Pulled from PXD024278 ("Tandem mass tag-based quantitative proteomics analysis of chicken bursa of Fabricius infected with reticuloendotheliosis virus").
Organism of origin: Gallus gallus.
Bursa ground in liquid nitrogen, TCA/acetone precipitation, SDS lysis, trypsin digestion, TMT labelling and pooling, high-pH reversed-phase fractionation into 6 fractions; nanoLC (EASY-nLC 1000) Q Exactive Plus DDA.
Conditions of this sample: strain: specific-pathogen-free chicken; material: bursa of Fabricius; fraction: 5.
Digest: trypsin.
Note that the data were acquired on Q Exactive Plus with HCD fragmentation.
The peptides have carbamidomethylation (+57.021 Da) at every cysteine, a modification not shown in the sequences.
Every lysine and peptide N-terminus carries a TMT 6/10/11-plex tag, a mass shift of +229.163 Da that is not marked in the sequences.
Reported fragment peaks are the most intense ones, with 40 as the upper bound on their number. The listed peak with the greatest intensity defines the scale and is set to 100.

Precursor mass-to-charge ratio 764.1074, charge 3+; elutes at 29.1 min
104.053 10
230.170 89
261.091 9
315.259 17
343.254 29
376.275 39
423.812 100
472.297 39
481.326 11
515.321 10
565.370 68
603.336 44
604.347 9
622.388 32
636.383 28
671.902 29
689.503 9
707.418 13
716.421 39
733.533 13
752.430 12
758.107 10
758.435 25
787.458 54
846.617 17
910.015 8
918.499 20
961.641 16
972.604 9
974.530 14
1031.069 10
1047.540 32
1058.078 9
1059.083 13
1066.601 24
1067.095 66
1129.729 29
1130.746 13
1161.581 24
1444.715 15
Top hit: LEMIAMENPADLKK (confidence 99%)
Backbone bonds with an ion: 12 of 13 | Protein: Ubiquitin-protein ligase E3A (UBE3A, A0A8V0YL05) | Residues: 580-593 | Protein's organism: Gallus gallus
Fragment matches:
m/z 104.05: immonium M
m/z 230.17: tag ion
m/z 261.09: int. EM
m/z 315.26: a1
m/z 343.25: b1
m/z 376.28: y1
m/z 423.81: y3++
m/z 472.30: b2
m/z 481.33: y4++
m/z 565.37: y6++
m/z 603.34: b3
m/z 622.39: y7++
m/z 716.42: b4
m/z 733.53: y2
m/z 752.43: y9++
m/z 758.11: precursor-H2O+++
m/z 758.44: precursor-NH3+++
m/z 787.46: b5
m/z 846.62: y3
m/z 910.02: y12++
m/z 918.50: b6
m/z 961.64: y4
m/z 974.53: y13++
m/z 1047.54: b7
m/z 1129.73: y6
m/z 1161.58: b8